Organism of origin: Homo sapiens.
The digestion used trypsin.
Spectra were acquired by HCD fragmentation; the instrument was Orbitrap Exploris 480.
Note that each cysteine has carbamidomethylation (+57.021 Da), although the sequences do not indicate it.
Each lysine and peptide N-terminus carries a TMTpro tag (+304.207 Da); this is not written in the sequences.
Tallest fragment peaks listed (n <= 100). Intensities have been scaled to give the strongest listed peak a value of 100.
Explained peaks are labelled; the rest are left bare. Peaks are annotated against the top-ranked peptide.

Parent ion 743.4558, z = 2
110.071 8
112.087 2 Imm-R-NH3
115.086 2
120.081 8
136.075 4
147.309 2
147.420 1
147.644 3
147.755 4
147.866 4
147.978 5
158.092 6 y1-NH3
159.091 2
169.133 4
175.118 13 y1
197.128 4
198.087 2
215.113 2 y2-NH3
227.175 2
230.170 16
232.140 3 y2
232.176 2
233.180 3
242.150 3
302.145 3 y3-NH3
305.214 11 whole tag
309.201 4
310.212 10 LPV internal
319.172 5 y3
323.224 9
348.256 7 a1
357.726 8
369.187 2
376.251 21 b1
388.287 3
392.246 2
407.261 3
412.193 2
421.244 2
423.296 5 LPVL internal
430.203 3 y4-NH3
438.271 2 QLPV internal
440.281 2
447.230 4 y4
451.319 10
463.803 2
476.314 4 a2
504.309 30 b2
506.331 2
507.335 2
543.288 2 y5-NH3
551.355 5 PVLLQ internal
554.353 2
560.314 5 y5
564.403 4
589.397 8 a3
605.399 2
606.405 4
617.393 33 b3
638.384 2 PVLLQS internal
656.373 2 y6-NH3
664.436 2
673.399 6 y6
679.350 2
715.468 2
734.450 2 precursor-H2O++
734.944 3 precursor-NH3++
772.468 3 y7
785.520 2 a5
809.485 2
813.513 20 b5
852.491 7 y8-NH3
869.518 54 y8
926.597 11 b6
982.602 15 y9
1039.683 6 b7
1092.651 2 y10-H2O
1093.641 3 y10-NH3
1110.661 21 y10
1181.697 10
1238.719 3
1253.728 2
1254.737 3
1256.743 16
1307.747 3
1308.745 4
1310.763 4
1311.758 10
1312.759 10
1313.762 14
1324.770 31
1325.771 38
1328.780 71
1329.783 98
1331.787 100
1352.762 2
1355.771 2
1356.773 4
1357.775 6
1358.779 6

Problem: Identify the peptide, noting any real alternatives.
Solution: {"AQLPVLLQSGR": "99%"}